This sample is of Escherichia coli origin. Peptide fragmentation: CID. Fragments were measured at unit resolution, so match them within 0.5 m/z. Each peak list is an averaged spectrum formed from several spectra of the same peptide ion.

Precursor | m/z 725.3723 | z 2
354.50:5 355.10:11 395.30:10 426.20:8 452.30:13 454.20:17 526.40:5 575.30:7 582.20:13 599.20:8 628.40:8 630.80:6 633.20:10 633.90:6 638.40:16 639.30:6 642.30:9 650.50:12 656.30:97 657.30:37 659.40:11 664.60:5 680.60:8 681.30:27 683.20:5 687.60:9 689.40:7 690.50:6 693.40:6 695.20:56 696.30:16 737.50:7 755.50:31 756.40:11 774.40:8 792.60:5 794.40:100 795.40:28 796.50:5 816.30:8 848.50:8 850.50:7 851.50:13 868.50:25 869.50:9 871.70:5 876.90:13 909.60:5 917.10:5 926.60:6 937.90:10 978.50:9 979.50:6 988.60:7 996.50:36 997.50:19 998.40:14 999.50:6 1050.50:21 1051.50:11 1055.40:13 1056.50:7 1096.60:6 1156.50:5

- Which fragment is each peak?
  794.40 b8 | 656.30 y6 | 695.20 b7 | 657.30 y6 isotope | 996.50 y9 | 755.50 y7 | 795.40 b8 isotope | 868.50 y8 | 997.50 y9 isotope | 454.20 b5 | 638.40 y6-H2O | 696.30 b7 isotope | 452.30 y4 | 851.50 b9 | 582.20 b6 | 1055.40 b11 | 355.10 b4 | 756.40 y7 isotope | 395.30 y3 | 869.50 y8 isotope | 978.50 y9-H2O | 426.20 a5 | 599.20 y5 | 1056.50 b11 isotope | 850.50 y8-H2O | 737.50 y7-H2O | 1156.50 b12

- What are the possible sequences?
  E(-18.01)GDAVQLVGFGTFK (prob. 99%)

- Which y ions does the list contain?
  y3, y4, y5, y6, y7, y8 and y9.

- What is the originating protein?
  DNA-binding protein HU-alpha (hupA, P0ACF0), residues 38 to 51.